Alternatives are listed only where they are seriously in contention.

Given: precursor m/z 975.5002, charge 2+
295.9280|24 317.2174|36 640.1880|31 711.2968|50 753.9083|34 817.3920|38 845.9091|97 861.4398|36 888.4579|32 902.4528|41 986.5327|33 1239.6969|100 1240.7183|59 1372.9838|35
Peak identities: y3 (317.22) | b6 (711.30) | b14²⁺ (817.39) | b15²⁺ (845.91) | y15²⁺ (861.44) | b16²⁺ (902.45) | y9 (986.53) | y11 (1239.70)
Candidate: VETDEHPRPQTTIEGLK (0.90)
PTMs: none; Calculated monoisotopic mass: 1948.9854 Da; Error: +0.2 ppm; Explained intensity: 67%; Backbone bonds with an ion: 6 of 16; Protein's organism: Trichoplusia ni; Precursor neutral mass: 1948.986 Da; Residues the ladder does not order: V1-E2, T3-H6, P7-R8, P9-E14

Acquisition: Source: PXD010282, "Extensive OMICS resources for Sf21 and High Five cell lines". Species in the dataset: Spodoptera frugiperda and Trichoplusia ni. Recorded for this sample: strain: High Five; material: cells; extract: tryptic peptides, high pH reversed-phase prefractionated; method: MaxQuant Andromeda peak list, HCD FTMS. Proteins were proteolysed with trypsin. The software merged each recognised isotope cluster into one peak at charge 1.